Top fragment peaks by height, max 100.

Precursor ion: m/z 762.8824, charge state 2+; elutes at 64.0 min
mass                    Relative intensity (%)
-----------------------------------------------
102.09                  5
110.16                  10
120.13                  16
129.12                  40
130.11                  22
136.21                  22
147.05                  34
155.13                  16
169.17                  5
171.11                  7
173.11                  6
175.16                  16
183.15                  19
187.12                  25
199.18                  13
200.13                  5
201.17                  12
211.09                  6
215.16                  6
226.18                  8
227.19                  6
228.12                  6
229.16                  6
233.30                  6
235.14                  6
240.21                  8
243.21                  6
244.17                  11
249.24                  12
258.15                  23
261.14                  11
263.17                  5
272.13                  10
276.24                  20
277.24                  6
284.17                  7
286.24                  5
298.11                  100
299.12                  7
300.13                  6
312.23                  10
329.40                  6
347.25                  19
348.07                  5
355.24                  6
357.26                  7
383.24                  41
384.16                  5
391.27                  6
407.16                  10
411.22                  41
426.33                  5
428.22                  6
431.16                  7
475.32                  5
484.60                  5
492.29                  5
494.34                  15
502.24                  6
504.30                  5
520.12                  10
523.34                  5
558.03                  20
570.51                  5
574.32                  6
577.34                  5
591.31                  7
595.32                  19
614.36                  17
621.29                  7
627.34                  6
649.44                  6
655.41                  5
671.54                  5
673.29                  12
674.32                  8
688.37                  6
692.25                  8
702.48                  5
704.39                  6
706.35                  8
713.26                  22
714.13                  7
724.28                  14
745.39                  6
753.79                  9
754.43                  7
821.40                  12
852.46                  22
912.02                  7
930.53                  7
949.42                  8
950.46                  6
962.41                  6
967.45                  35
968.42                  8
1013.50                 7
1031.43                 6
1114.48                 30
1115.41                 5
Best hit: [+26.0157]-VGDLFDKETFAEK
How sure: very likely
Could also be: n/a
Mods: an acetaldehyde adduct on the N-terminus
Error: -0.3 ppm
Matched intensity: 53%
Bonds covered: 11 of 12
Order not fixed by the main ion series: V1-G2
Ions assigned:
y1+ 147.05
y2+ 276.24
y3+ 347.25
y4+ 494.34
y5+ 595.32
y6+ 724.28
y7+ 852.46
y8+ 967.45
y9+ 1114.48
y10++ 614.36
b2+ 183.15
b3+ 298.11
b4+ 411.22
b6+ 673.29
b8+ 930.53
b9+ 1031.43
y1-H2O+ 129.12
y2-H2O+ 258.15
y5-H2O+ 577.34
y6-H2O+ 706.35
y8-H2O+ 949.42
b6-H2O+ 655.41
b9-H2O+ 1013.50
a2+ 155.13
a4+ 383.24
y9++ or b5+ 558.03
parent-H2O++ 753.79
immonium F 120.13
y8+ 13C 968.42
y9+ 13C 1115.41

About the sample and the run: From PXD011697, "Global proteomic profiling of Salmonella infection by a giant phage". The sample analysed here came from Salmonella phage SPN3US. The sample: material: cells; medium: M9CA medium with glucose. Enzyme: trypsin. Measured on Orbitrap Fusion Lumos. MS2 resolution: low (0.5 m/z tolerance).